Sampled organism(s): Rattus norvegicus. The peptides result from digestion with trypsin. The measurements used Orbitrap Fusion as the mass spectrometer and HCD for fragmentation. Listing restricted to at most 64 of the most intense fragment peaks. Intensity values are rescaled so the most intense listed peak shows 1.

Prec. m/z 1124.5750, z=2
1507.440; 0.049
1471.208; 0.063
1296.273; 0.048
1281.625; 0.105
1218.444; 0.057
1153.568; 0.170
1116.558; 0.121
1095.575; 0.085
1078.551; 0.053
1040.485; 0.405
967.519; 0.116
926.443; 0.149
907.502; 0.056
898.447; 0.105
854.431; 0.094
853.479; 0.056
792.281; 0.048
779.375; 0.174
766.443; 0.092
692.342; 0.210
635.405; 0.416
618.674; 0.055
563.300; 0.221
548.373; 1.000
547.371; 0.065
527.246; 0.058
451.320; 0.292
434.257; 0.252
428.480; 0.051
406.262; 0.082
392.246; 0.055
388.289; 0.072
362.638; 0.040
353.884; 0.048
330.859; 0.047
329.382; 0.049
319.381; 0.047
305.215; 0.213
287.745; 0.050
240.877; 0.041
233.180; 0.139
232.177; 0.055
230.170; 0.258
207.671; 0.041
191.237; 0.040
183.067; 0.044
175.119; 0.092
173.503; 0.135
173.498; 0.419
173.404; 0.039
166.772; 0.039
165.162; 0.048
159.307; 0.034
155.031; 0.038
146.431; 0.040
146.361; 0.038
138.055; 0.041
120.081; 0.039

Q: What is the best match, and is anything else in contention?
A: [TMTpro]-EEESFNIQNSMSPK[TMTpro] [0.99]

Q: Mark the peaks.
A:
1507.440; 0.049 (none)
1471.208; 0.063 (none)
1296.273; 0.048 (none)
1281.625; 0.105 (b8)
1218.444; 0.057 (none)
1153.568; 0.170 (b7)
1116.558; 0.121 (none)
1095.575; 0.085 (y7)
1078.551; 0.053 (y7-NH3)
1040.485; 0.405 (b6)
967.519; 0.116 (y6)
926.443; 0.149 (b5)
907.502; 0.056 (none)
898.447; 0.105 (a5)
854.431; 0.094 (none)
853.479; 0.056 (y5)
792.281; 0.048 (none)
779.375; 0.174 (b4)
766.443; 0.092 (y4)
692.342; 0.210 (b3)
635.405; 0.416 (y3)
618.674; 0.055 (none)
563.300; 0.221 (b2)
548.373; 1.000 (y2)
547.371; 0.065 (none)
527.246; 0.058 (none)
451.320; 0.292 (y1)
434.257; 0.252 (b1)
428.480; 0.051 (none)
406.262; 0.082 (a1)
392.246; 0.055 (none)
388.289; 0.072 (none)
362.638; 0.040 (none)
353.884; 0.048 (none)
330.859; 0.047 (none)
329.382; 0.049 (none)
319.381; 0.047 (none)
305.215; 0.213 (whole tag)
287.745; 0.050 (none)
240.877; 0.041 (none)
233.180; 0.139 (none)
232.177; 0.055 (none)
230.170; 0.258 (none)
207.671; 0.041 (none)
191.237; 0.040 (none)
183.067; 0.044 (none)
175.119; 0.092 (none)
173.503; 0.135 (none)
173.498; 0.419 (none)
173.404; 0.039 (none)
166.772; 0.039 (none)
165.162; 0.048 (none)
159.307; 0.034 (none)
155.031; 0.038 (none)
146.431; 0.040 (none)
146.361; 0.038 (none)
138.055; 0.041 (none)
120.081; 0.039 (Imm-F)